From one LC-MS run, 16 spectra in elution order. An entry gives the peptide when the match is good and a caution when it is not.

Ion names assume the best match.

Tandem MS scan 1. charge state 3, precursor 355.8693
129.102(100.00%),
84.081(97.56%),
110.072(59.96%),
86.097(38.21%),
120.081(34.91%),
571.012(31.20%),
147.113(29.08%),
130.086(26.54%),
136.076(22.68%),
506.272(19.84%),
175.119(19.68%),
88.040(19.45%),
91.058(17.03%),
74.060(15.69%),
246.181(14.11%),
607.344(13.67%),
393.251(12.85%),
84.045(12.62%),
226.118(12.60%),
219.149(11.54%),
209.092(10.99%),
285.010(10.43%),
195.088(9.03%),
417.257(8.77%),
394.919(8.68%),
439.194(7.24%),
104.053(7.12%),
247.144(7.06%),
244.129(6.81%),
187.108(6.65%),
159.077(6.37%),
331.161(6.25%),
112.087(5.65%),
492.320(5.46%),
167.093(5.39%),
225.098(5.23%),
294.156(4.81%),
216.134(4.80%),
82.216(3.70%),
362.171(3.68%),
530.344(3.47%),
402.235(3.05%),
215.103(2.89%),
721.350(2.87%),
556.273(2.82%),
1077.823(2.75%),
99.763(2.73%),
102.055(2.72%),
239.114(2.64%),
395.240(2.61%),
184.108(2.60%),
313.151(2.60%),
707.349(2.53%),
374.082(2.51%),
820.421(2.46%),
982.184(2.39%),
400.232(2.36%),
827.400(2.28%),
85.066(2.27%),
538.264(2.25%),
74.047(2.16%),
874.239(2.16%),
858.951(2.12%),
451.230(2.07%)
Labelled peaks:
147.113,y1 +K
74.060,y1^2
246.181,y2 +V
393.251,y3 +F
492.320,y4 +V
607.344,y5 +D
244.129,b2 +DK
331.161,b3 +S
820.421,b7
129.102,y1-H2O
130.086,y1-NH3
226.118,b2-H2O
313.151,b3-H2O
556.273,b5-H2O
88.040,a1
216.134,a2
362.171,internal DVF
84.081,imm K-NH3
120.081,imm F
Possible identities:
1. DKSKDVFVK	99%
Error: -0.5 ppm

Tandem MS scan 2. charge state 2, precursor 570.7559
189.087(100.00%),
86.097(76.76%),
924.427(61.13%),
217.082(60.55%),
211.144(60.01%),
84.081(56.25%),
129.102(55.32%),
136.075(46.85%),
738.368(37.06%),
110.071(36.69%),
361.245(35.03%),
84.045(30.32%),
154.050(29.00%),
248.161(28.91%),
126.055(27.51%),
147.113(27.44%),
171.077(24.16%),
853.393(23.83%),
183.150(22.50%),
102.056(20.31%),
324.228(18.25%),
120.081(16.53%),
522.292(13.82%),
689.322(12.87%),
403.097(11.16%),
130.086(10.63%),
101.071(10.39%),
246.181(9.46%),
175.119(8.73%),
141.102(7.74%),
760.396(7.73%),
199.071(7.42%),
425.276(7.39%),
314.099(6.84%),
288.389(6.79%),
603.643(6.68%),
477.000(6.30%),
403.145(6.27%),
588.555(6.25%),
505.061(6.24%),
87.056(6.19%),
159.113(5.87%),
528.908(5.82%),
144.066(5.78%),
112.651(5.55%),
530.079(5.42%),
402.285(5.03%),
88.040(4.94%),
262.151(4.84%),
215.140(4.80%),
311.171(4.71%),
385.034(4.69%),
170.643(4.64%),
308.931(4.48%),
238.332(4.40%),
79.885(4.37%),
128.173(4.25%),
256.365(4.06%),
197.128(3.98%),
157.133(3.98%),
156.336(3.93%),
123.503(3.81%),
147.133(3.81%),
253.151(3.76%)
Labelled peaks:
147.113,y1 +K
246.181,y2 +V
522.292,y4 +FE
738.368,y6 +SE
853.393,y7 +D
924.427,y8 +A
217.082,b2 +SE
403.145,b4 +AD
129.102,y1-H2O
130.086,y1-NH3
199.071,b2-H2O
189.087,a2
84.045,imm E-H2O
84.081,imm K-NH3
88.040,imm D
102.056,imm E
120.081,imm F
Possible identities:
1. SEADSEFEVK	99%
Error: -0.9 ppm
Species: Schistosoma mansoni

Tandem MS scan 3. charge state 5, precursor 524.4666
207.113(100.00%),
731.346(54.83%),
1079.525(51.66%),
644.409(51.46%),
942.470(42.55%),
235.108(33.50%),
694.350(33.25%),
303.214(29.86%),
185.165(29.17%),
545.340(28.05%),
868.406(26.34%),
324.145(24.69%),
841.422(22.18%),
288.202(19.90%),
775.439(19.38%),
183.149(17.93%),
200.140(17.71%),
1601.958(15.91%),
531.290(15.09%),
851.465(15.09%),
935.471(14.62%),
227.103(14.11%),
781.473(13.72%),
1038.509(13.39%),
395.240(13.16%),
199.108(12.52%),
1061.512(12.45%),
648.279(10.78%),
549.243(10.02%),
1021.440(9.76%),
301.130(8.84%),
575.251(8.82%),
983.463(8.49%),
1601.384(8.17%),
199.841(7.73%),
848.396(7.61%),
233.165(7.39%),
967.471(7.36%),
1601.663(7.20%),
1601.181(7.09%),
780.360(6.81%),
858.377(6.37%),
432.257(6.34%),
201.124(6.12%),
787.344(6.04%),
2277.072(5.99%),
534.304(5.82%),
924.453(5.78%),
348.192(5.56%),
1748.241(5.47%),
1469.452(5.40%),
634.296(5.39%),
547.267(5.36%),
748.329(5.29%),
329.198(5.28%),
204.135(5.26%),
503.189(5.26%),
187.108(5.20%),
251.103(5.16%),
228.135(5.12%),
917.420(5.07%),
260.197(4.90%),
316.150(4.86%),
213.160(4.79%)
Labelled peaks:
303.214,y2 +KR
432.257,y3 +E
545.340,y4 +L
644.409,y5 +V
781.473,y6 +H
787.344,b6
858.377,b7 +A
1021.440,b8 +Y
575.251,b9^2 +Q
Possible identities:
1. YKQDHDAYQPLLSDYHVLEKR	90%
Error: +1.6 ppm
Species: Schistosoma mansoni
Apparently also in the isolation window: SFLVSADQAHAVHPSWGER, charge 4, m/z 524.26; its peaks: b2 235.108, b3 348.192, y4 547.267, y5 634.296, y6 731.346, y7 868.406, y8 967.471, y9 1038.509

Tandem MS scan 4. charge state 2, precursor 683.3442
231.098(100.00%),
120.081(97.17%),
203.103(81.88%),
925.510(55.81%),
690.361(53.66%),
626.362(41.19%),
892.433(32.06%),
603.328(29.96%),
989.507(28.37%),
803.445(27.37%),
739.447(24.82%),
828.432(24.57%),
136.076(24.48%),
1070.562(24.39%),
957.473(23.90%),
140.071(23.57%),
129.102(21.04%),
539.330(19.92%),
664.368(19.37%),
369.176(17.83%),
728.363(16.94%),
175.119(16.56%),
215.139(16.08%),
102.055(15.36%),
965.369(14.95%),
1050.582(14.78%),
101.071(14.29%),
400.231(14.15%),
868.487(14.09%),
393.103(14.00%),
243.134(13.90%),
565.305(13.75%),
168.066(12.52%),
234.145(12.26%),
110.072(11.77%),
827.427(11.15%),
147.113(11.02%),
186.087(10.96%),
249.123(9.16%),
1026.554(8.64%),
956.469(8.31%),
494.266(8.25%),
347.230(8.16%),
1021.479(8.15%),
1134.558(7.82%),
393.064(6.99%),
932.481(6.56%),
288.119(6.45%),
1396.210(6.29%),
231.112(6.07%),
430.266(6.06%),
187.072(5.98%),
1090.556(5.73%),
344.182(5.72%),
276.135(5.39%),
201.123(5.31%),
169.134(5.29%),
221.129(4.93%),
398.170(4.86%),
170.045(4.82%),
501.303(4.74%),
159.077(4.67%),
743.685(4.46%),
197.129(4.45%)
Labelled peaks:
175.119,y1 +R
603.328,y5
690.361,y6 +S
803.445,y7 +I
932.481,y8 +E
989.507,y9 +G
1090.556,y10 +T
276.135,b3 +GAF
539.330,y5-CH4SO
626.362,y6-CH4SO
739.447,y7-CH4SO
868.487,y8-CH4SO
925.510,y9-CH4SO
1026.554,y10-CH4SO
101.071,a2
288.119,internal TGE
102.055,imm E
120.081,imm F
Possible identities:
1. GAFTGEISPAM[Oxidation]IR	99%
Error: -1.5 ppm
Species: Schistosoma mansoni
Apparently also in the isolation window: TEIEYYAM[Oxidation]LSK, charge 2, m/z 682.33; its peaks: y1 147.113, b2 231.098, y2 234.145, b3 344.182, y3 347.230, y4 494.266, y5 565.305, y6 728.363

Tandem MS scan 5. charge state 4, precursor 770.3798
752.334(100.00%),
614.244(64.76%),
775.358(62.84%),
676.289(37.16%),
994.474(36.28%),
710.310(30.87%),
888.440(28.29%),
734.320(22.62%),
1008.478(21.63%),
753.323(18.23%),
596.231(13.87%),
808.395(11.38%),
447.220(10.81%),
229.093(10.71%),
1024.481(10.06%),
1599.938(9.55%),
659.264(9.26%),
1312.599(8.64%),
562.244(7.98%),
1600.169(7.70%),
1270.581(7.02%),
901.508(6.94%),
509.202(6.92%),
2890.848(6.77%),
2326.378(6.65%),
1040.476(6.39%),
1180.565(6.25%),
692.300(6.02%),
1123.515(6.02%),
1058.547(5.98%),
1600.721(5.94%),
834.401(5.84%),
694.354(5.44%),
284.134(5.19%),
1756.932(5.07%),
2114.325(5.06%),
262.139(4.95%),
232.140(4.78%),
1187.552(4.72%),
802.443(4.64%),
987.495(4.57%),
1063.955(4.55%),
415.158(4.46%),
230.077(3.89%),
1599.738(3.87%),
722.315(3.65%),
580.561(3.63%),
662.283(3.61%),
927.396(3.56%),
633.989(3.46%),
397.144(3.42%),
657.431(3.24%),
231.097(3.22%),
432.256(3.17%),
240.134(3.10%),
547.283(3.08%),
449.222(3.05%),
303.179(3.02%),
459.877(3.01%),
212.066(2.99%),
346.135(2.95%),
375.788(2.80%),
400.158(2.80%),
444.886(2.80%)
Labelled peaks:
262.139,y2 +DK
447.220,y4 +NA
562.244,y5 +D
676.289,y6 +N
775.358,y7 +V
888.440,y8 +I
1058.547,y10 +AV
1024.481,b9
1187.552,b10 +Y
659.264,y6-NH3
415.158,internal NDNA
Possible identities:
1. LAVAHQEM[Oxidation]QYGISEGKFDAVIVNDNADK	90%
Error: +4.4 ppm
Species: Schistosoma mansoni

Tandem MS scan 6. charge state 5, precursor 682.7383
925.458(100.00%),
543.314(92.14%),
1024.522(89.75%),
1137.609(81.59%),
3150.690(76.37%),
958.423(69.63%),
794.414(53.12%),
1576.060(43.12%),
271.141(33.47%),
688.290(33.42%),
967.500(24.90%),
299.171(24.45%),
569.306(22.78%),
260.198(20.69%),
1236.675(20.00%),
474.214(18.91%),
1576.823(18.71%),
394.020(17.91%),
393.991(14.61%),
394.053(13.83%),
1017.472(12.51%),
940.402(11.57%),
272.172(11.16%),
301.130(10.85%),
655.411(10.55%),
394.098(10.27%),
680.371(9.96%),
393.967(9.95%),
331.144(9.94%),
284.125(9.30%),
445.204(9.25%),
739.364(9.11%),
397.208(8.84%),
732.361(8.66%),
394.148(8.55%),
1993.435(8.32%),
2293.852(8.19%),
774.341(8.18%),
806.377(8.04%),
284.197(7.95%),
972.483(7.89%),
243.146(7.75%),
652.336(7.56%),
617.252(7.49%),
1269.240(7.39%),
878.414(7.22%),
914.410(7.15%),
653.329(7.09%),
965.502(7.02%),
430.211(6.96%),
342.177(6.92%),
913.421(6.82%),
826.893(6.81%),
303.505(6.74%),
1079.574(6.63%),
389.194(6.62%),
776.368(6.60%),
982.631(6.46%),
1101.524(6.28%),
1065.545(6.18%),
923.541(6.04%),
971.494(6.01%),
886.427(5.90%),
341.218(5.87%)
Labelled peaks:
260.198,y2 +IK
543.314,y5 +PGE
680.371,y6 +H
794.414,y7 +N
925.458,y8 +M
1024.522,y9 +V
1137.609,y10 +I
569.306,y10^2
1236.675,y11 +V
271.141,b3 +GNV
342.177,b4 +A
958.423,b10
389.194,y7-NH3^2
940.402,b10-H2O
913.421,b18-H2O^2
243.146,a3
284.125,internal PGE
299.171,internal AQV
331.144,internal MAQ
341.218,internal QVI
397.208,internal PGEI
430.211,internal MAQV
445.204,internal DSKN
Possible identities:
1. GNVAGDSKNDPPKEAESFMAQVIVMNHPGEIK	90%
Error: +3.2 ppm
Species: Schistosoma mansoni

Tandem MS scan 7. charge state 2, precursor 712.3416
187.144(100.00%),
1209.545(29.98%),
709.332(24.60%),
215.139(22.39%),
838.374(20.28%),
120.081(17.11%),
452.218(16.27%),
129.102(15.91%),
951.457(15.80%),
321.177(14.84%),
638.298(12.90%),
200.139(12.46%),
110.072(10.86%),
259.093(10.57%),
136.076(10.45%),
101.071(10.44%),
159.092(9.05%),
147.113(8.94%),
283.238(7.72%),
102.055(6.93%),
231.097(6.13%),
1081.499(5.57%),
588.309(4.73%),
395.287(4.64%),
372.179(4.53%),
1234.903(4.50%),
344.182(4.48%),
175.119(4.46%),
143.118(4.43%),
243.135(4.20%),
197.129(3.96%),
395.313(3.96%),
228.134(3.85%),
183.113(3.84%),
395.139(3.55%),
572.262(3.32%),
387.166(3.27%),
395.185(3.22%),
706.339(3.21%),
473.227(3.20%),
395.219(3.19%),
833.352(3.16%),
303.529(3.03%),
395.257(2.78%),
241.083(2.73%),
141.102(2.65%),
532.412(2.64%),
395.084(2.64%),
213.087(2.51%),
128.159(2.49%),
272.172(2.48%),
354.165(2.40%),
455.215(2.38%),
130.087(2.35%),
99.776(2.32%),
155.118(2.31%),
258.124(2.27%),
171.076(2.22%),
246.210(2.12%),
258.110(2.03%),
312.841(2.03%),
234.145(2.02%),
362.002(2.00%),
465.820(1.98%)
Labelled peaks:
147.113,y1 +K
234.145,y2 +S
321.177,y3 +S
452.218,y4 +M
638.298,y5 +W
709.332,y6 +A
838.374,y7 +E
951.457,y8 +I
1209.545,y10 +EE
215.139,b2 +TI
344.182,b3 +E
473.227,b4 +E
129.102,y1-H2O
130.087,y1-NH3
197.129,b2-H2O
455.215,b4-H2O
187.144,a2
231.097,internal EE-CO
241.083,internal EE-H2O
243.135,internal IE
258.124,internal AW
259.093,internal EE
354.165,internal IEE-H2O
372.179,internal IEE
387.166,internal EAW
102.055,imm E
159.092,imm W
Possible identities:
1. TIEEIEAWMSSK	99%
Error: -1.0 ppm
Species: Schistosoma mansoni

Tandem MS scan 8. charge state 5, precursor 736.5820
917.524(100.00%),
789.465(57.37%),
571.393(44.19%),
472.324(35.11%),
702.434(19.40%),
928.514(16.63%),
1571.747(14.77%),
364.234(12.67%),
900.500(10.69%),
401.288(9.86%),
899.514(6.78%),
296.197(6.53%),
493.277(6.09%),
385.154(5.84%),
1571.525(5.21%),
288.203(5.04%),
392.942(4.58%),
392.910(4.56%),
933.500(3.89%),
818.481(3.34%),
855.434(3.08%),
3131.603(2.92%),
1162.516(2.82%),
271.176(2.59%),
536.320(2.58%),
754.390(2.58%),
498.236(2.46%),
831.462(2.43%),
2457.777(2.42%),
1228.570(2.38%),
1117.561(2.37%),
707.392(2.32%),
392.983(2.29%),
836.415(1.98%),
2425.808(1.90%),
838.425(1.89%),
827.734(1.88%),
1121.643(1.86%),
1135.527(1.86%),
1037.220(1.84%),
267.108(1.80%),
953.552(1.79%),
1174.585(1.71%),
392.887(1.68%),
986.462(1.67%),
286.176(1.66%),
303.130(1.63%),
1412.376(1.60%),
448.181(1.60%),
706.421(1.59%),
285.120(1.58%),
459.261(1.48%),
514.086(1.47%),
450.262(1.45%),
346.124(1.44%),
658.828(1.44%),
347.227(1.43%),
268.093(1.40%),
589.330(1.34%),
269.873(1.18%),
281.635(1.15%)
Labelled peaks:
288.203,y2 +LR
401.288,y3 +I
472.324,y4 +A
571.393,y5 +V
702.434,y6 +M
789.465,y7 +S
917.524,y8 +Q
459.261,y8^2
364.234,b3 +IIH
493.277,b4 +E
754.390,b7 +GGF
855.434,b8 +T
271.176,y2-NH3
899.514,y8-H2O
900.500,y8-NH3
450.262,y8-H2O^2
267.108,internal HE
285.120,internal SNT-H2O
296.197,internal PVV
303.130,internal SNT
Possible identities:
1. IIHEGGFTQEDNKQYKPVVYSNTIQSMVAILR	90%
Error: -3.8 ppm

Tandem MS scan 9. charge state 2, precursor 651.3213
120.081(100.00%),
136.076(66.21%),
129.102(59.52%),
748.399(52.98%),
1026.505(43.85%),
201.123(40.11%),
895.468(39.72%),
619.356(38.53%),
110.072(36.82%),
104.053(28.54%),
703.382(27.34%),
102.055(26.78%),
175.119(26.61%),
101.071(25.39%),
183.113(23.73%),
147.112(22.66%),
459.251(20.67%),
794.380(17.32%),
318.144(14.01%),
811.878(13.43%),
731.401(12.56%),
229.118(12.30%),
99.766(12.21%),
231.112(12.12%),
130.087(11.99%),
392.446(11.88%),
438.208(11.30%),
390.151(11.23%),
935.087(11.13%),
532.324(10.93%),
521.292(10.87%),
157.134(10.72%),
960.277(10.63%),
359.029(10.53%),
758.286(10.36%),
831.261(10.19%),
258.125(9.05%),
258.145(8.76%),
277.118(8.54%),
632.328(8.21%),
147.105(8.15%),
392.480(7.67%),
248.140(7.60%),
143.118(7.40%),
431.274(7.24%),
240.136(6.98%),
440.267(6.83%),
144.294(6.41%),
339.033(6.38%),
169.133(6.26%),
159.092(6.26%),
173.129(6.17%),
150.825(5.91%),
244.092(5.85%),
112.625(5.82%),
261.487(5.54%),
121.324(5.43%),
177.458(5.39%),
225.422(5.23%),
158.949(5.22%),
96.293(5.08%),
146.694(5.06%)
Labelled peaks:
175.119,y1 +R
532.324,y4 +PFL
619.356,y5 +S
748.399,y6 +E
895.468,y7 +F
1026.505,y8 +M
258.125,b2-H2O
390.151,b3-NH3
101.071,a1
248.140,a2
102.055,imm E
104.053,imm M
120.081,imm F
Possible identities:
1. QFMFESPFLR	99%
Error: +0.5 ppm

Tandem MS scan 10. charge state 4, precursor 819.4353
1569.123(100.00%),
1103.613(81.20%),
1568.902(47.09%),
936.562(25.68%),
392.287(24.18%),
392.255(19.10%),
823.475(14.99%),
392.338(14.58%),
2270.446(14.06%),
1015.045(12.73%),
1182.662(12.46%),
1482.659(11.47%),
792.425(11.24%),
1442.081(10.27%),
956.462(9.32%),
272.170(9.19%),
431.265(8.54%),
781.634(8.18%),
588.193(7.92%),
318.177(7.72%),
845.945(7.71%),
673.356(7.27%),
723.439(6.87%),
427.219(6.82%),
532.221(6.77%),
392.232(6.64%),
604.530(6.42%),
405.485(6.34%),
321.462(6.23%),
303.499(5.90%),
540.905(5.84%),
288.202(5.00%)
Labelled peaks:
318.177,y3 +NGK
431.265,y4 +I
792.425,y7 +DFV
1103.613,y10 +PTI
823.475,b9
936.562,b10 +I
1182.662,b12-H2O
427.219,internal PTID
673.356,internal PTIDFV
Possible identities:
1. LGATRLPGGIYTVSC[Carbamidomethyl]GNINNLPTIDFVINGK	60%

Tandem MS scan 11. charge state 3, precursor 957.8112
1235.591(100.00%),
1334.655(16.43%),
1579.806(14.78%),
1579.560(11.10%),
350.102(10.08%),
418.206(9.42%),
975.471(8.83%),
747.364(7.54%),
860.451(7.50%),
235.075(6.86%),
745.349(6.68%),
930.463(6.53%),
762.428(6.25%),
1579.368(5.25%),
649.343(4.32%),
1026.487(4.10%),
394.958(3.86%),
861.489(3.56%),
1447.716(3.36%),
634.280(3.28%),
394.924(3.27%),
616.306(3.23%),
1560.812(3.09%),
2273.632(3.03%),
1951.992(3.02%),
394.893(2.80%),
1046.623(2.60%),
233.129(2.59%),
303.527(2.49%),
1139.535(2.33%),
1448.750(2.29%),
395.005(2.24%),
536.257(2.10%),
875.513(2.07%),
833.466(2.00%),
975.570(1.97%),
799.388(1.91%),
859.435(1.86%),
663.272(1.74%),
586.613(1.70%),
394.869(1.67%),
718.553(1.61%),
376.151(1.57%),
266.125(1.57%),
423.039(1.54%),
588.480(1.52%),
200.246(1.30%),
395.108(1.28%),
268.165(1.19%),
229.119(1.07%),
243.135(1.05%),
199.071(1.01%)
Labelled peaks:
418.206,y3 +NER
634.280,y5 +TD
747.364,y6 +L
860.451,y7 +I
975.471,y8 +D
1235.591,y10 +PY
1334.655,y11 +V
1560.812,y13 +LL
235.075,b2 +M[Oxidation]S
350.102,b3 +D
663.272,b6 +LEA
229.119,internal DL
243.135,internal LE
266.125,internal HQ
376.151,internal PYD
Possible identities:
1. M[Oxidation]SDLEAIGGGVHQLLVPYDILTDNER	90%
Error: -0.1 ppm

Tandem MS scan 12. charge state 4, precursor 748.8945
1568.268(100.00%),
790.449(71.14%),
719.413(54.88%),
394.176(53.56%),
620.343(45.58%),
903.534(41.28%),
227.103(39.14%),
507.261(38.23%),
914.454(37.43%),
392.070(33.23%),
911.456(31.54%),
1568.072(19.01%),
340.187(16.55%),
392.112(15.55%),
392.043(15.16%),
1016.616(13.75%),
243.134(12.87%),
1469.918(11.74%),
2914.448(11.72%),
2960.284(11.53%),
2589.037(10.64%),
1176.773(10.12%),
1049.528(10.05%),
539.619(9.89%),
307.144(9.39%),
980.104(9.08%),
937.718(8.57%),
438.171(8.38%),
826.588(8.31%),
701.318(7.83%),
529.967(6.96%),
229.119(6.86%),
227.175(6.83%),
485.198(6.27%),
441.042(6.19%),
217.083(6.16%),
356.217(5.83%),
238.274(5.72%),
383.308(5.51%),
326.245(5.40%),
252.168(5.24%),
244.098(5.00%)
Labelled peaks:
307.144,y2 +C[Carbamidomethyl]K
394.176,y3 +S
507.261,y4 +L
620.343,y5 +L
719.413,y6 +V
790.449,y7 +A
903.534,y8 +I
1016.616,y9 +L
701.318,b6
911.456,b8 +PL
227.103,internal PE
227.175,internal LI
243.134,internal EL
326.245,internal VLL
340.187,internal PEL
356.217,internal ELI
Possible identities:
1. ARDEQTPLHVAC[Carbamidomethyl]LTGTPELIAVLLSC[Carbamidomethyl]K	90%
Error: -1.1 ppm

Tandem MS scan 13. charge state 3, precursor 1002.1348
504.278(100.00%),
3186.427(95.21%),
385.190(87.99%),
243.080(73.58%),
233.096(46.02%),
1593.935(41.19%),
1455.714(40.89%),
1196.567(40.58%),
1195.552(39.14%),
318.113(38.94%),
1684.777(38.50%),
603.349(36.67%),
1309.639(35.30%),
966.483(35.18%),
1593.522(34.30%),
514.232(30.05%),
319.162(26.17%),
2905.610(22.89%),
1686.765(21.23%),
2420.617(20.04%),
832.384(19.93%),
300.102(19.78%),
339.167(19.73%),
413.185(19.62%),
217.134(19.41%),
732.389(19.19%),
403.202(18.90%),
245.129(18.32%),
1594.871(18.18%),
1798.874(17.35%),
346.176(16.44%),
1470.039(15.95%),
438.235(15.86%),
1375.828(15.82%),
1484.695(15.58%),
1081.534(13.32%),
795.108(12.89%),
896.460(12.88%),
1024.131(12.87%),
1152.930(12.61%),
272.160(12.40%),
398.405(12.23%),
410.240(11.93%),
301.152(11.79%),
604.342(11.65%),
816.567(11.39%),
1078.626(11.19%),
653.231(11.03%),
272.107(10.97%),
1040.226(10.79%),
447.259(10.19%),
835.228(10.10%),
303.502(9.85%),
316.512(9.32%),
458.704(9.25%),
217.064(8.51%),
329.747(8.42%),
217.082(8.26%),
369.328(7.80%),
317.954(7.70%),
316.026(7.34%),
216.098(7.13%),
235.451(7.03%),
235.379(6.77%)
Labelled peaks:
319.162,y3 +DGK
447.259,y4 +K
504.278,y5 +G
603.349,y6 +V
732.389,y7 +E
966.483,y9 +AY
1081.534,y10 +D
1195.552,y11 +N
1455.714,y13 +FL
1684.777,y15 +ND
318.113,b3 +EMG
301.152,y3-H2O
243.080,b2-H2O
300.102,b3-H2O
413.185,b4-H2O
514.232,b5-H2O
233.096,a2
217.082,internal TD
217.134,internal PF-CO
245.129,internal PF
272.160,internal GIT
346.176,internal PFT
403.202,internal MGIT
Possible identities:
1. EMGITDAPFTGSLNDFLNDAYEVGKDGK	90%
Error: +0.6 ppm
Species: Schistosoma mansoni

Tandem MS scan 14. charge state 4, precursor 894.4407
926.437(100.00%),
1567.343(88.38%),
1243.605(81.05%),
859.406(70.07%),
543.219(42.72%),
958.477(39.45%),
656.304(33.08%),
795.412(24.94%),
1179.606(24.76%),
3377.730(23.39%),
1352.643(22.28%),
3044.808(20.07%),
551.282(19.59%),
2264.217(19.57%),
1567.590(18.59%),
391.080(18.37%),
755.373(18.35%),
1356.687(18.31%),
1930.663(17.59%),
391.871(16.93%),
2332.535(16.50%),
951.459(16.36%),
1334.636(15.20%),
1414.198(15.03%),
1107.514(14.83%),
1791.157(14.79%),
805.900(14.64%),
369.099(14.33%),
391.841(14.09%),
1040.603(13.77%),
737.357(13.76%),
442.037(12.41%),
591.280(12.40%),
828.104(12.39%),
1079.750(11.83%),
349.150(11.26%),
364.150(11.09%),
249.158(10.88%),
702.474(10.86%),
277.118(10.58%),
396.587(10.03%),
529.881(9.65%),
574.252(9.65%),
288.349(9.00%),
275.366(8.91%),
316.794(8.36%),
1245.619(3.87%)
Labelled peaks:
551.282,y5
859.406,y8 +GNH
958.477,y9 +V
1243.605,y12 +GDI
1356.687,y13 +I
277.118,b2 +EF
543.219,b4 +HE
656.304,b5 +I
755.373,b6 +V
926.437,b8 +NG
1352.643,b12
795.412,y8-CH4SO
1179.606,y12-CH4SO
737.357,b6-H2O
1334.636,b12-H2O
805.900,b14-H2O^2
349.150,internal NSF
364.150,internal SFE
Possible identities:
1. EFHEIVNGPLSEYLLNSFEIGDIVGNHASM[Oxidation]VK	90%
Error: -3.2 ppm
Species: Schistosoma mansoni

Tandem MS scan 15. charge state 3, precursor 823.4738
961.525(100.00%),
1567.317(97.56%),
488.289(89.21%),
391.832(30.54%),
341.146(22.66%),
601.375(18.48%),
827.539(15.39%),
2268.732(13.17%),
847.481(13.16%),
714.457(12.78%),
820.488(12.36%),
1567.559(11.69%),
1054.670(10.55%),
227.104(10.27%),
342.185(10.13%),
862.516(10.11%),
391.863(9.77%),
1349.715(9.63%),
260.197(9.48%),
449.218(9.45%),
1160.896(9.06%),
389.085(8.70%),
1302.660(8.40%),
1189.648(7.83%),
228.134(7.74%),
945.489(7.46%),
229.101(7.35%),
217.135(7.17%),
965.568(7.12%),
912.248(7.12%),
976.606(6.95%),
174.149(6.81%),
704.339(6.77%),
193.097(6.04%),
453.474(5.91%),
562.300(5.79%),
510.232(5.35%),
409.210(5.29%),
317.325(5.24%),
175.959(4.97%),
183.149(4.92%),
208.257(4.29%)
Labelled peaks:
260.197,y2 +LK
488.289,y4 +PM
601.375,y5 +L
714.457,y6 +I
827.539,y7 +L
1054.670,y9 +NL
847.481,b7
961.525,b8 +N
227.104,internal PE
228.134,internal NI
229.101,internal PM
341.146,internal NPE
342.185,internal LPM
Possible identities:
1. RLPLFGYNPENINLLILPMLK	90%
Error: -1.2 ppm

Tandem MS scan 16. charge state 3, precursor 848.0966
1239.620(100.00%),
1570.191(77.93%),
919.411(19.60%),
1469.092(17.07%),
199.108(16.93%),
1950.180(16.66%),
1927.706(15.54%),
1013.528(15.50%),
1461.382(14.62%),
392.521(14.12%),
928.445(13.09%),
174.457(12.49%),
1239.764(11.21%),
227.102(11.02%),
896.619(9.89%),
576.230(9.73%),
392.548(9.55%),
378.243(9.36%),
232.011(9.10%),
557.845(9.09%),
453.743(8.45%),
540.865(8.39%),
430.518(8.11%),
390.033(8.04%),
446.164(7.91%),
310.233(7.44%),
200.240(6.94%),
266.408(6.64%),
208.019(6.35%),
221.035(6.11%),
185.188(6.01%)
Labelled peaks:
1013.528,y9
1239.620,y11 +PE
919.411,b8
576.230,internal PEFSD
Possible identities:
1. IQDSFAEQLASIPEFSDLGSIFK	60%

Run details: Source organism: Schistosoma mansoni. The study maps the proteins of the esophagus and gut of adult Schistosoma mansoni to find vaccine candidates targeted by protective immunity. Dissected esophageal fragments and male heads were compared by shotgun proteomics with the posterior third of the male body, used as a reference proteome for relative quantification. The sample: material: esophageal fragment; time: adult, 45 days after mouse infection. Protease used: trypsin.